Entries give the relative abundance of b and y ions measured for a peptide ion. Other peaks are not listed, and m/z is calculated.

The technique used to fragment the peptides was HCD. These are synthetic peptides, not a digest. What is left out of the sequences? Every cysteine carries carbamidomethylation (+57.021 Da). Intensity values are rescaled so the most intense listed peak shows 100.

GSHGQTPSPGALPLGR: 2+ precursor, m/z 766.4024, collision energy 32
1) pico 175.119 intens. 5 y_1
2) pico 232.140 intens. 3 y_2
3) pico 282.120 intens. 21 b_3
4) pico 339.141 intens. 15 b_4
5) pico 442.277 intens. 23 y_4
6) pico 467.200 intens. 20 b_5
7) pico 555.361 intens. 6 y_5
8) pico 568.247 intens. 24 b_6
9) pico 626.398 intens. 2 y_6
10) pico 694.376 intens. 28 y_14^2
11) pico 737.892 intens. 2 y_15^2
12) pico 752.332 intens. 2 b_8
13) pico 780.473 intens. 20 y_8
14) pico 867.505 intens. 7 y_9
15) pico 964.557 intens. 100 y_10
16) pico 977.444 intens. 4 b_11
17) pico 1065.605 intens. 30 y_11
18) pico 1090.528 intens. 7 b_12
19) pico 1193.664 intens. 12 y_12
20) pico 1250.685 intens. 35 y_13

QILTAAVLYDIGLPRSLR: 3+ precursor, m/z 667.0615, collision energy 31
1) pico 175.119 intens. 8 y_1
2) pico 242.150 intens. 25 b_2
3) pico 355.234 intens. 7 b_3
4) pico 375.235 intens. 1 y_3
5) pico 399.751 intens. 2 y_7^2
6) pico 456.293 intens. 60 y_8^2
7) pico 513.806 intens. 5 y_9^2
8) pico 595.338 intens. 18 y_10^2
9) pico 628.389 intens. 3 y_5
10) pico 651.880 intens. 40 y_11^2
11) pico 701.414 intens. 41 y_12^2
12) pico 736.933 intens. 68 y_13^2
13) pico 772.451 intens. 61 y_14^2
14) pico 798.494 intens. 2 y_7
15) pico 822.975 intens. 79 y_15^2
16) pico 879.517 intens. 100 y_16^2
17) pico 911.578 intens. 8 y_8
18) pico 936.059 intens. 5 y_17^2
19) pico 1026.605 intens. 1 y_9
20) pico 1189.669 intens. 1 y_10

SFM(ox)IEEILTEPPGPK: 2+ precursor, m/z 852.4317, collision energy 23
1) pico 244.166 intens. 1 y_2
2) pico 301.187 intens. 1 y_3
3) pico 382.143 intens. 18 b_3
4) pico 398.240 intens. 3 y_4
5) pico 495.227 intens. 8 b_4
6) pico 495.293 intens. 100 y_5
7) pico 725.383 intens. 45 y_7
8) pico 753.312 intens. 18 b_6
9) pico 838.467 intens. 42 y_8
10) pico 866.396 intens. 26 b_7
11) pico 951.551 intens. 21 y_9
12) pico 979.480 intens. 20 b_8
13) pico 1080.594 intens. 24 y_10
14) pico 1209.636 intens. 27 y_11
15) pico 1322.720 intens. 10 y_12
16) pico 1469.756 intens. 1 y_13

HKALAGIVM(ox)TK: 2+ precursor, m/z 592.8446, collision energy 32
1) pico 147.113 intens. 18 y_1
2) pico 266.161 intens. 70 b_2
3) pico 337.198 intens. 21 b_3
4) pico 346.216 intens. 1 b_7^2
5) pico 395.196 intens. 29 y_3
6) pico 395.750 intens. 4 b_8^2
7) pico 450.282 intens. 9 b_4
8) pico 494.264 intens. 19 y_4
9) pico 521.319 intens. 12 b_5
10) pico 524.315 intens. 30 y_10^2
11) pico 578.341 intens. 4 b_6
12) pico 607.348 intens. 2 y_5
13) pico 664.370 intens. 21 y_6
14) pico 691.425 intens. 13 b_7
15) pico 735.407 intens. 25 y_7
16) pico 790.493 intens. 11 b_8
17) pico 848.491 intens. 25 y_8
18) pico 919.528 intens. 100 y_9
19) pico 937.529 intens. 2 b_9
20) pico 1038.576 intens. 2 b_10
21) pico 1047.623 intens. 43 y_10

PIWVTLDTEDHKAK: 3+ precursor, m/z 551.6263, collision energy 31
1) pico 147.113 intens. 43 y_1
2) pico 211.144 intens. 100 b_2
3) pico 218.150 intens. 23 y_2
4) pico 242.156 intens. 4 y_4^2
5) pico 346.245 intens. 16 y_3
6) pico 397.223 intens. 44 b_3
7) pico 414.714 intens. 15 y_7^2
8) pico 472.228 intens. 13 y_8^2
9) pico 483.304 intens. 37 y_4
10) pico 496.292 intens. 19 b_4
11) pico 528.770 intens. 17 y_9^2
12) pico 579.293 intens. 70 y_10^2
13) pico 597.340 intens. 19 b_5
14) pico 598.331 intens. 34 y_5
15) pico 628.828 intens. 50 y_11^2
16) pico 721.867 intens. 100 y_12^2
17) pico 727.373 intens. 28 y_6
18) pico 778.409 intens. 18 y_13^2
19) pico 825.451 intens. 11 b_7
20) pico 828.421 intens. 42 y_7
21) pico 943.448 intens. 62 y_8
22) pico 1056.532 intens. 39 y_9
23) pico 1157.580 intens. 94 y_10
24) pico 1256.648 intens. 13 y_11

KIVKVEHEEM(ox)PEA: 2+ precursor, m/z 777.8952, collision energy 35
1) pico 219.098 intens. 6 y_2
2) pico 242.186 intens. 7 b_2
3) pico 316.150 intens. 100 y_3
4) pico 341.255 intens. 12 b_3
5) pico 417.763 intens. 1 b_7^2
6) pico 463.186 intens. 10 y_4
7) pico 469.350 intens. 7 b_4
8) pico 482.285 intens. 5 b_8^2
9) pico 546.806 intens. 19 b_9^2
10) pico 568.418 intens. 8 b_5
11) pico 620.324 intens. 29 b_10^2
12) pico 657.306 intens. 2 y_11^2
13) pico 668.850 intens. 4 b_11^2
14) pico 697.461 intens. 8 b_6
15) pico 733.371 intens. 12 b_12^2
16) pico 834.520 intens. 9 b_7
17) pico 858.330 intens. 6 y_7
18) pico 963.562 intens. 9 b_8
19) pico 987.372 intens. 3 y_8
20) pico 1086.441 intens. 3 y_9
21) pico 1092.605 intens. 14 b_9
22) pico 1214.536 intens. 4 y_10
23) pico 1239.640 intens. 17 b_10
24) pico 1313.604 intens. 4 y_11

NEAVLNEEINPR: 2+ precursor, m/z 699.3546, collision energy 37
1) pico 175.119 intens. 6 y_1
2) pico 244.093 intens. 100 b_2
3) pico 272.172 intens. 23 y_2
4) pico 315.130 intens. 81 b_3
5) pico 386.215 intens. 13 y_3
6) pico 414.198 intens. 9 b_4
7) pico 499.299 intens. 20 y_4
8) pico 527.282 intens. 2 b_5
9) pico 628.341 intens. 22 y_5
10) pico 757.384 intens. 19 y_6
11) pico 871.427 intens. 50 y_7
12) pico 984.511 intens. 84 y_8
13) pico 1083.579 intens. 33 y_9
14) pico 1154.616 intens. 26 y_10

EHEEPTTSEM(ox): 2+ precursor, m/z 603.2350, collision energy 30
1) pico 166.053 intens. 100 y_1
2) pico 267.109 intens. 13 b_2
3) pico 295.096 intens. 21 y_2
4) pico 382.128 intens. 18 y_3
5) pico 396.151 intens. 11 b_3
6) pico 483.176 intens. 7 y_4
7) pico 525.194 intens. 38 b_4
8) pico 824.342 intens. 13 b_7
9) pico 911.374 intens. 8 b_8
10) pico 1040.417 intens. 19 b_9

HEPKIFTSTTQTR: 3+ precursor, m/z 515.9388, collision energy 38
1) pico 175.119 intens. 36 y_1
2) pico 246.632 intens. 3 b_4^2
3) pico 267.109 intens. 100 b_2
4) pico 276.167 intens. 9 y_2
5) pico 303.174 intens. 12 b_5^2
6) pico 404.225 intens. 15 y_3
7) pico 492.257 intens. 11 b_4
8) pico 505.273 intens. 39 y_4
9) pico 591.828 intens. 3 y_10^2
10) pico 605.341 intens. 3 b_5
11) pico 606.321 intens. 40 y_5
12) pico 693.353 intens. 100 y_6
13) pico 752.409 intens. 2 b_6
14) pico 794.400 intens. 84 y_7
15) pico 941.469 intens. 53 y_8
16) pico 1054.553 intens. 15 y_9
17) pico 1182.648 intens. 3 y_10

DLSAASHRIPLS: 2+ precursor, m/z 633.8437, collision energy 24
1) pico 106.050 intens. 22 y_1
2) pico 229.118 intens. 33 b_2
3) pico 316.150 intens. 22 b_3
4) pico 316.187 intens. 44 y_3
5) pico 476.272 intens. 22 y_9^2
6) pico 519.788 intens. 56 y_10^2
7) pico 524.780 intens. 22 b_10^2
8) pico 576.330 intens. 33 y_11^2
9) pico 581.322 intens. 100 b_11^2
10) pico 722.431 intens. 11 y_6
11) pico 809.463 intens. 22 y_7
12) pico 880.500 intens. 11 y_8
13) pico 951.501 intens. 44 b_9
14) pico 1038.569 intens. 11 y_10

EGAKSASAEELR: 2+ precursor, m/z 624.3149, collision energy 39
1) pico 175.119 intens. 22 y_1
2) pico 187.071 intens. 17 b_2
3) pico 258.108 intens. 3 b_3
4) pico 288.203 intens. 36 y_2
5) pico 386.203 intens. 2 b_4
6) pico 417.246 intens. 11 y_3
7) pico 473.235 intens. 5 b_5
8) pico 495.764 intens. 11 y_9^2
9) pico 531.283 intens. 2 y_10^2
10) pico 544.273 intens. 2 b_6
11) pico 546.288 intens. 6 y_4
12) pico 559.794 intens. 4 y_11^2
13) pico 617.325 intens. 11 y_5
14) pico 704.357 intens. 30 y_6
15) pico 775.394 intens. 41 y_7
16) pico 862.427 intens. 100 y_8
17) pico 990.521 intens. 10 y_9
18) pico 1061.559 intens. 1 y_10

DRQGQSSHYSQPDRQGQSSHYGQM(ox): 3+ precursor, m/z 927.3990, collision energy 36
1) pico 166.053 intens. 96 y_1
2) pico 272.135 intens. 32 b_2
3) pico 294.112 intens. 40 y_2
4) pico 351.133 intens. 56 y_3
5) pico 448.702 intens. 60 b_8^2
6) pico 514.197 intens. 100 y_4
7) pico 530.234 intens. 32 b_9^2
8) pico 573.750 intens. 48 b_10^2
9) pico 637.779 intens. 52 b_11^2
10) pico 647.783 intens. 24 y_11^2
11) pico 651.255 intens. 32 y_5
12) pico 672.306 intens. 12 b_6
13) pico 738.288 intens. 16 y_6
14) pico 743.819 intens. 12 b_13^2
15) pico 753.823 intens. 24 y_13^2
16) pico 759.338 intens. 32 b_7
17) pico 821.869 intens. 28 b_14^2
18) pico 861.368 intens. 28 y_15^2
19) pico 885.899 intens. 20 b_15^2
20) pico 896.397 intens. 32 b_8
21) pico 942.900 intens. 12 y_16^2
22) pico 978.439 intens. 32 b_17^2
23) pico 1021.955 intens. 16 b_18^2
24) pico 1059.460 intens. 16 b_9
25) pico 1065.471 intens. 68 b_19^2
26) pico 1134.000 intens. 88 b_20^2
27) pico 1215.532 intens. 16 b_21^2
28) pico 1244.043 intens. 16 b_22^2
29) pico 1274.551 intens. 16 b_11

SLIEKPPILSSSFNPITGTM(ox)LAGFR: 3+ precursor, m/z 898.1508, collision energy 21
1) pico 175.119 intens. 9 y_1
2) pico 201.123 intens. 11 b_2
3) pico 314.207 intens. 10 b_3
4) pico 322.187 intens. 5 y_2
5) pico 379.209 intens. 34 y_3
6) pico 443.250 intens. 15 b_4
7) pico 450.246 intens. 14 y_4
8) pico 485.245 intens. 7 y_9^2
9) pico 496.313 intens. 4 b_9^2
10) pico 539.829 intens. 7 b_10^2
11) pico 563.330 intens. 9 y_5
12) pico 571.345 intens. 10 b_5
13) pico 583.345 intens. 2 b_11^2
14) pico 590.313 intens. 100 y_11^2
15) pico 626.861 intens. 4 b_12^2
16) pico 647.335 intens. 33 y_12^2
17) pico 668.398 intens. 3 b_6
18) pico 700.395 intens. 4 b_13^2
19) pico 710.365 intens. 10 y_6
20) pico 720.869 intens. 4 y_13^2
21) pico 757.417 intens. 37 b_14^2
22) pico 764.385 intens. 3 y_14^2
23) pico 805.943 intens. 14 b_15^2
24) pico 807.901 intens. 3 y_15^2
25) pico 811.413 intens. 16 y_7
26) pico 851.417 intens. 5 y_16^2
27) pico 862.485 intens. 13 b_16^2
28) pico 868.435 intens. 59 y_8
29) pico 878.535 intens. 10 b_8
30) pico 907.959 intens. 3 y_17^2
31) pico 913.009 intens. 19 b_17^2
32) pico 941.520 intens. 2 b_18^2
33) pico 969.482 intens. 61 y_9
34) pico 991.619 intens. 16 b_9
35) pico 992.044 intens. 3 b_19^2
36) pico 1061.554 intens. 11 y_20^2
37) pico 1065.561 intens. 4 b_20^2
38) pico 1078.651 intens. 7 b_10
39) pico 1082.566 intens. 14 y_10
40) pico 1122.103 intens. 3 b_21^2
41) pico 1125.601 intens. 3 y_21^2
42) pico 1157.622 intens. 10 b_22^2
43) pico 1165.683 intens. 6 b_11
44) pico 1179.619 intens. 92 y_11
45) pico 1190.122 intens. 3 y_22^2
46) pico 1246.665 intens. 4 y_23^2
47) pico 1252.715 intens. 10 b_12
48) pico 1259.667 intens. 3 b_24^2
49) pico 1293.662 intens. 22 y_12
50) pico 1399.783 intens. 16 b_13
51) pico 1440.730 intens. 3 y_13
52) pico 1513.826 intens. 31 b_14
53) pico 1527.762 intens. 1 y_14
54) pico 1723.963 intens. 1 b_16

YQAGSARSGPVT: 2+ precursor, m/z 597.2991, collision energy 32
1) pico 120.066 intens. 4 y_1
2) pico 292.129 intens. 52 b_2
3) pico 316.187 intens. 2 y_3
4) pico 363.166 intens. 9 b_3
5) pico 439.709 intens. 1 b_9^2
6) pico 488.236 intens. 2 b_10^2
7) pico 515.767 intens. 2 y_11^2
8) pico 616.341 intens. 3 y_6
9) pico 687.378 intens. 5 y_7
10) pico 734.358 intens. 1 b_7
11) pico 774.410 intens. 6 y_8
12) pico 831.432 intens. 33 y_9
13) pico 878.411 intens. 4 b_9
14) pico 902.469 intens. 100 y_10
15) pico 1030.528 intens. 2 y_11
16) pico 1074.533 intens. 1 b_11